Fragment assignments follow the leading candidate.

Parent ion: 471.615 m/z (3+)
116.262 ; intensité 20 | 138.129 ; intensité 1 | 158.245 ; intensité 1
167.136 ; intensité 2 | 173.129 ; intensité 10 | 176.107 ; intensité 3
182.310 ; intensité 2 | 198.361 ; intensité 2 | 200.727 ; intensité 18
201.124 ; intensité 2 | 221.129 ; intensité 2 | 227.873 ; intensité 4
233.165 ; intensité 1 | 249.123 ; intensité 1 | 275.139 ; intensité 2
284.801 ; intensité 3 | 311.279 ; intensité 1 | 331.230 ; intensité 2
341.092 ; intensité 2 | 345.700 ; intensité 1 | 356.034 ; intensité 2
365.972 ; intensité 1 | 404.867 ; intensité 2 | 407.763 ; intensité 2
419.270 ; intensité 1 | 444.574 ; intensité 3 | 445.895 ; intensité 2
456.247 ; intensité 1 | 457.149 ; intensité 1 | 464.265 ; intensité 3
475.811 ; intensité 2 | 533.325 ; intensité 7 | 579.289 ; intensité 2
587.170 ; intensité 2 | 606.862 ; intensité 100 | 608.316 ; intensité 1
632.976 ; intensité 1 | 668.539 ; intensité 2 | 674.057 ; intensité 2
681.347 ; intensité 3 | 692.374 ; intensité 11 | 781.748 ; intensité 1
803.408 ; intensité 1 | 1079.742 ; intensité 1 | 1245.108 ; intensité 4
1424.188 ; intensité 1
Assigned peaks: 419.270: y8++; 475.811: y9++ +L; 533.325: y10++ +D; 606.862: y11++ +F; 201.124: b2+ +SL; 173.129: a2+
Leading candidate: SLFDLPVRPGAIK
Match confidence: more likely than not, 75%
Alternatives: none close
Measured neutral mass: 1411.823 Da

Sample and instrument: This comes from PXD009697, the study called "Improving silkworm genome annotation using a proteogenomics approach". The biological material was derived from Bombyx mori. Proteogenomic reannotation of the silkworm genome using about 9.8 million mass spectra pooled from earlier proteomics analyses of many silkworm tissues (silk glands, gonads, head, brain, endocrine glands, hemolymph, fat body, embryo) of domestic silkworm and posterior silk gland of wild silkworm. Spectra were searched to find new genes, splice variants and corrected gene models. Digest: trypsin. Acquisition instrument: LTQ Orbitrap.